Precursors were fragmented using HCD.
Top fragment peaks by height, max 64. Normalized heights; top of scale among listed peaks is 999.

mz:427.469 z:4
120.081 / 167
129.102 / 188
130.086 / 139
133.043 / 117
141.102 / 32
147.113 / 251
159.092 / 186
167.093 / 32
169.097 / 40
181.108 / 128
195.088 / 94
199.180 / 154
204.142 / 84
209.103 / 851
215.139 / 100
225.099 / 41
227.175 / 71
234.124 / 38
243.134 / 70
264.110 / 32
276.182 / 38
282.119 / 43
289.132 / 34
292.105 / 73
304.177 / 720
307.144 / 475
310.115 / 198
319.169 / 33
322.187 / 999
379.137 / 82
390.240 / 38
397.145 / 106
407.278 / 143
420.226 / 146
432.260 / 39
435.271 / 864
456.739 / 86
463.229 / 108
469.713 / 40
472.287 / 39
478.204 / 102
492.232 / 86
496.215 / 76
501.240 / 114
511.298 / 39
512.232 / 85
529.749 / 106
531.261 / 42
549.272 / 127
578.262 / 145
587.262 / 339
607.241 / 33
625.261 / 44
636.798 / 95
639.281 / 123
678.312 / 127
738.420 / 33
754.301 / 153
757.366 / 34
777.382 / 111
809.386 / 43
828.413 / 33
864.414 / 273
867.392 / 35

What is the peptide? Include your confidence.
HAIIVDGHSVEELC(+57.02)K
How sure: confident

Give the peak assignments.
322.187 is b3; 435.271 is b4; 209.103 is b2; 304.177 is b3-H2O; 307.144 is y2; 587.262 is y10^2+; 864.414 is y7; 147.113 is y1; 310.115 is DGH internal; 129.102 is y1-H2O; 199.180 is II-CO internal; 420.226 is y3; 578.262 is y10-H2O^2+; 407.278 is a4; 130.086 is y1-NH3; 181.108 is a2; 549.272 is y4; 678.312 is y5; 133.043 is Imm-C(cam); 501.240 is y8^2+; 777.382 is y6; 397.145 is DGHS internal; 529.749 is y9^2+; 215.139 is EL-CO internal; 636.798 is y11^2+; 195.088 is GH internal; 456.739 is b9-H2O^2+; 492.232 is y8-H2O^2+; 227.175 is II internal; 243.134 is EL internal; 282.119 is GHS internal; 531.261 is y4-H2O; 225.099 is HS internal; 289.132 is y2-H2O; 167.093 is GH-CO internal; 264.110 is GHS-H2O internal

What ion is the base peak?
What appears at m/z 322.187 is b3, namely the first 3 residues (HAI), charge 1+.